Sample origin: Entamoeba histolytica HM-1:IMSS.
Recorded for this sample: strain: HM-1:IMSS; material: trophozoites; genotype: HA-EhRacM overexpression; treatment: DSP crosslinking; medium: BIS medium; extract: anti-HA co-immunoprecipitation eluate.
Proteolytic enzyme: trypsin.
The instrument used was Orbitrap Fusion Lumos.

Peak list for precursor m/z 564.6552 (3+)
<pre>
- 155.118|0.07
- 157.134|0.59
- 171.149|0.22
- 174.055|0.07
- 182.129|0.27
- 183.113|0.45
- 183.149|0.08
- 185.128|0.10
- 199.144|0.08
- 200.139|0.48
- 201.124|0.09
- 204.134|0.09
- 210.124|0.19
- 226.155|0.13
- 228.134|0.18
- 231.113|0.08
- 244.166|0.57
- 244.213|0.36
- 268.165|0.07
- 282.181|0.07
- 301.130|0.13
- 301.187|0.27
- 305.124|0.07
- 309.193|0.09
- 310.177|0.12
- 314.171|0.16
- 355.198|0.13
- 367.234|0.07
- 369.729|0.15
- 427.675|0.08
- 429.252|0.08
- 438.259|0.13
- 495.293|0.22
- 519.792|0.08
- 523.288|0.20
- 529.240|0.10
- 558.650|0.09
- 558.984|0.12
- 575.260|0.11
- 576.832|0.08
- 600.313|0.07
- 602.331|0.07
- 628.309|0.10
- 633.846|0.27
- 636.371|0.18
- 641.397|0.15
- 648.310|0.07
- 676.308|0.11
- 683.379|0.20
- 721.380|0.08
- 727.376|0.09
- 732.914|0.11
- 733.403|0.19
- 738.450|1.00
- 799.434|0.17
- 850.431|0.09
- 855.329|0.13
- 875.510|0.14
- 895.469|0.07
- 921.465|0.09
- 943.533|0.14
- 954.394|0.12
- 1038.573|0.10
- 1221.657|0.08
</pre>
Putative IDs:
1. QVVVDIYHPGIVQPK [very strong]
PTMs: none; Chemical formula: C79H126N20O21; Calculated mass: 1690.9406 Da; Explained intensity: 59%; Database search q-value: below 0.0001
Interpreted peaks:
<pre>
- 155.118|0.07 "none"
- 157.134|0.59 "none"
- 171.149|0.22 "internal VV-28"
- 174.055|0.07 "none"
- 182.129|0.27 "none"
- 183.113|0.45 "none"
- 183.149|0.08 "none"
- 185.128|0.10 "none"
- 199.144|0.08 "internal VV"
- 200.139|0.48 "a2"
- 201.124|0.09 "none"
- 204.134|0.09 "none"
- 210.124|0.19 "b2-18"
- 226.155|0.13 "y2-18"
- 228.134|0.18 "b2"
- 231.113|0.08 "none"
- 244.166|0.57 "y2"
- 244.213|0.36 "none"
- 268.165|0.07 "internal PGI"
- 282.181|0.07 "none"
- 301.130|0.13 "internal YH"
- 301.187|0.27 "none"
- 305.124|0.07 "none"
- 309.193|0.09 "b3-18"
- 310.177|0.12 "b3-17"
- 314.171|0.16 "internal VVD"
- 355.198|0.13 "y3-17"
- 367.234|0.07 "internal PGIV"
- 369.729|0.15 "y7^2"
- 427.675|0.08 "none"
- 429.252|0.08 "none"
- 438.259|0.13 "y8^2"
- 495.293|0.22 "internal PGIVQ"
- 519.792|0.08 "y9^2"
- 523.288|0.20 "b5-18"
- 529.240|0.10 "internal DIYH"
- 558.650|0.09 "precursor-18^3"
- 558.984|0.12 "precursor-17^3"
- 575.260|0.11 "none"
- 576.832|0.08 "none"
- 600.313|0.07 "none"
- 602.331|0.07 "b11-18^2"
- 628.309|0.10 "none"
- 633.846|0.27 "y11^2"
- 636.371|0.18 "b6-18"
- 641.397|0.15 "y6"
- 648.310|0.07 "none"
- 676.308|0.11 "none"
- 683.379|0.20 "y12^2"
- 721.380|0.08 "none"
- 727.376|0.09 "none"
- 732.914|0.11 "y13^2"
- 733.403|0.19 "none"
- 738.450|1.00 "y7"
- 799.434|0.17 "b7-18"
- 850.431|0.09 "none"
- 855.329|0.13 "none"
- 875.510|0.14 "y8"
- 895.469|0.07 "none"
- 921.465|0.09 "none"
- 943.533|0.14 "none"
- 954.394|0.12 "none"
- 1038.573|0.10 "y9"
- 1221.657|0.08 "b11"
</pre>